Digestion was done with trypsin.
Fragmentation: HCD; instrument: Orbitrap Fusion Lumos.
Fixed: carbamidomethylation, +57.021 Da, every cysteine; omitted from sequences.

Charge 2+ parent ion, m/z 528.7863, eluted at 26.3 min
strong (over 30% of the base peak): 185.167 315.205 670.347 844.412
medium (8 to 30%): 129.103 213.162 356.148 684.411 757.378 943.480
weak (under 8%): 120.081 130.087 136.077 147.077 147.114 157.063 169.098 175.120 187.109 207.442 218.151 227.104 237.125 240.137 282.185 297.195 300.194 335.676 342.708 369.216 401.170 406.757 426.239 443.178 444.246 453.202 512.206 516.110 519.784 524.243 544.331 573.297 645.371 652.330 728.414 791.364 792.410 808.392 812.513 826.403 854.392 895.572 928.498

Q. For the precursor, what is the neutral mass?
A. 1055.558 Da, from (m/z − 1.00728) × 2.

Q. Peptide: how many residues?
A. Length: 10 residues.

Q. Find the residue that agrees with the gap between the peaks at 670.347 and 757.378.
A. Subtraction gives 87.031, which matches the residue mass of serine (S) (87.032).

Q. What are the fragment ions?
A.
129.103  y1-H2O
130.087  y1-NH3
147.114  y1
169.098  int PA
185.167  a2
187.109  int VS
213.162  b2
218.151  y2
227.104  int PE
282.185  b3-H2O
297.195  y3-H2O
300.194  b3
315.205  y3
335.676  y6^2
356.148  int PEQ(deam)
369.216  b4-H2O
401.170  int SSPE
426.239  y4-H2O
443.178  int SPEQ(deam)
444.246  y4
453.202  int PEQ(deam)P
519.784  precursor-H2O^2
524.243  int PEQ(deam)PA
573.297  y5
652.330  y6-H2O
670.347  y6
757.378  y7
826.403  y8-H2O
844.412  y8
943.480  y9

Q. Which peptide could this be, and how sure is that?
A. LVSSPEQ(deam)PAK, 0.99

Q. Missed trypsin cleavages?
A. Missed cleavages: none.

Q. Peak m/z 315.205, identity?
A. The peak at m/z 315.205 belongs to y3, i.e. the last 3 residues (PAK), charge 1+.

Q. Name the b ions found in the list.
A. b2 and b3.